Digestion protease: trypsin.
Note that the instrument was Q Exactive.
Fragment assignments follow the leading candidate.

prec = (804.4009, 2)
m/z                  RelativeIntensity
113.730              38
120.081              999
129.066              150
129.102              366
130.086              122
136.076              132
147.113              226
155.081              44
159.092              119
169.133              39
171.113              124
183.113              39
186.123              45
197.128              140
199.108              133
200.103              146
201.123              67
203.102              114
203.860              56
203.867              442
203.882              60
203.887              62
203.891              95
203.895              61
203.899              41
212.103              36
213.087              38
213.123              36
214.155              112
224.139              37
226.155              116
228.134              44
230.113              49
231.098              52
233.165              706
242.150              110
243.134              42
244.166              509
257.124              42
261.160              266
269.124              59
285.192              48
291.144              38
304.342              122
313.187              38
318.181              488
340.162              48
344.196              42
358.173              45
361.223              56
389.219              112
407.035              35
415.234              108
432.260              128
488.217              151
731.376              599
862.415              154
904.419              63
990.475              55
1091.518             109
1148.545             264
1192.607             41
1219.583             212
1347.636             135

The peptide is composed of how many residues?
It contains 16 residues.

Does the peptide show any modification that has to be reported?
None.

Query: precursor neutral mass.
1606.787 Da = 2 × (m/z − 1.00728).

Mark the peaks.
immonium F at 120.081 | GA internal at 129.066 | y1-H2O at 129.102 | y1-NH3 at 130.086 | y1 at 147.113 | VP-CO internal at 169.133 | LG internal at 171.113 | VP internal at 197.128 | PT internal at 199.108 | GAA internal at 200.103 | TQ-H2O internal at 212.103 | y2-H2O at 226.155 | TQ internal at 230.113 | a2 at 233.165 | LGA internal at 242.150 | y2 at 244.166 | GAAG internal at 257.124 | b2 at 261.160 | LGAA internal at 313.187 | b3 at 318.181 | AGTQ internal at 358.173 | a4 at 361.223 | b4 at 389.219 | PTSCV internal at 488.217 | y7 at 731.376 | y8 at 862.415 | y9 at 990.475 | y10 at 1091.518 | y11 at 1148.545 | y12 at 1219.583 | y14 at 1347.636

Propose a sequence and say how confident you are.
FLGAAGTQMPTSCVPK [firm]

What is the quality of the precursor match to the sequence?
The m/z calculates to 804.3996, so the error is +1.6 ppm.

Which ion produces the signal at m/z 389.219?
The annotation at m/z 389.219 is b4, which stands for the first 4 residues (FLGA), charge 1+.